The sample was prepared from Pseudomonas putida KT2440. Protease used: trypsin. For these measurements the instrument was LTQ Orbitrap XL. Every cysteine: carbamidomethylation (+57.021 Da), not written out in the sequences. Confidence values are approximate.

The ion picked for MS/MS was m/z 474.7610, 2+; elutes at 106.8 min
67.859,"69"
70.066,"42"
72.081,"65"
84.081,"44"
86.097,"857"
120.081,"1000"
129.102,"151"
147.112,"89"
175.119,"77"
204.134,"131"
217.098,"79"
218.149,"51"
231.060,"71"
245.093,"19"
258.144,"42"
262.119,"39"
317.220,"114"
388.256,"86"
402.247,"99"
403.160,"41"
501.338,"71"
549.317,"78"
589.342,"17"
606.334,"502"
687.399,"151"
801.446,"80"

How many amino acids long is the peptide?
The peptide has 9 residues.

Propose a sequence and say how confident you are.
FNDALALGK (prob. 99%)

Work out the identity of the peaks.
147.112: y1 | 204.134: y2 | 317.220: y3 | 388.256: y4 | 501.338: y5 | 687.399: y7 | 801.446: y8 | 262.119: b2 | 129.102: y1-H2O | 245.093: b2-NH3 | 84.081: K-NH3 immonium | 86.097: L/I immonium | 120.081: F immonium

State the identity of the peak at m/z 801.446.
The peak at m/z 801.446 belongs to y8, i.e. the last 8 residues (NDALALGK), charge 1+.

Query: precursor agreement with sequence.
Calculated m/z: 474.7611; error: -0.2 ppm.